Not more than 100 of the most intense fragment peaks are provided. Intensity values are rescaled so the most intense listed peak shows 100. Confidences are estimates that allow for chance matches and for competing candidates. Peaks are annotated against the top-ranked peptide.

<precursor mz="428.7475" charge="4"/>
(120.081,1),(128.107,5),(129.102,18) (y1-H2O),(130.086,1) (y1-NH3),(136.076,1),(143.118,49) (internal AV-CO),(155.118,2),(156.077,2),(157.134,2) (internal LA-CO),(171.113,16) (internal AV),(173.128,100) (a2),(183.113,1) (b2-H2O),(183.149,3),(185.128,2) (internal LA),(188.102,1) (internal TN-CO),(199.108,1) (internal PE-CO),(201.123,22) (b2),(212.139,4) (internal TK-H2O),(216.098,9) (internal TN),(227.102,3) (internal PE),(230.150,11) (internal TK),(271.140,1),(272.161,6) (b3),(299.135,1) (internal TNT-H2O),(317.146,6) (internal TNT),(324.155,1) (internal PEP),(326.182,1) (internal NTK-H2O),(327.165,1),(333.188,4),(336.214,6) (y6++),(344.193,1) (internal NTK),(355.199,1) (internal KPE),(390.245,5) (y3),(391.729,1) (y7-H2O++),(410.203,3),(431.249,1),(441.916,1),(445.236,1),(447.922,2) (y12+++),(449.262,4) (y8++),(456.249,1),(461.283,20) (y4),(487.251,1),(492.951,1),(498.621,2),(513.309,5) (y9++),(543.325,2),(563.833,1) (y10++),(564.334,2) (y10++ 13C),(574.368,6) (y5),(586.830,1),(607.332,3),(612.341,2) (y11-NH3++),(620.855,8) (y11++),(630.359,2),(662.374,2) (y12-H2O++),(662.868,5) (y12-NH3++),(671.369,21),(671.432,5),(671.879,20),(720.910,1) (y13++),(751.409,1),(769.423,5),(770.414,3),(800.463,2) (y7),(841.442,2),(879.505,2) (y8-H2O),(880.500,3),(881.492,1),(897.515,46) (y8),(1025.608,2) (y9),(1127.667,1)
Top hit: SLAVTNTKPEPIASRK, probability 99%
Formula: C74H130N22O24 | Theoretical neutral mass: 1710.9628 Da | Error: -1.1 ppm | Share of listed intensity explained: 79% | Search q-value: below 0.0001 | Species: Trichoplusia ni

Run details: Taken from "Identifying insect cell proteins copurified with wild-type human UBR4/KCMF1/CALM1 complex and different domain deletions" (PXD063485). Species of origin: Trichoplusia ni. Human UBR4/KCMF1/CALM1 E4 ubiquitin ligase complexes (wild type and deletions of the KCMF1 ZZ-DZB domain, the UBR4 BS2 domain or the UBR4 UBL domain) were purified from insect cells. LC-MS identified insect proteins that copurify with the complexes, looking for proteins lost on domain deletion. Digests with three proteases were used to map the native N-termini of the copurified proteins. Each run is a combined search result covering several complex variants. Recorded for this sample: strain: High Five cells; material: purified recombinant human UBR4/KCMF1/CALM1 complex with copurified insect proteins; extract: HisTrap affinity and size-exclusion purification. Proteolysis: trypsin. Fragment spectra were generated by HCD and measured on Orbitrap Exploris 480.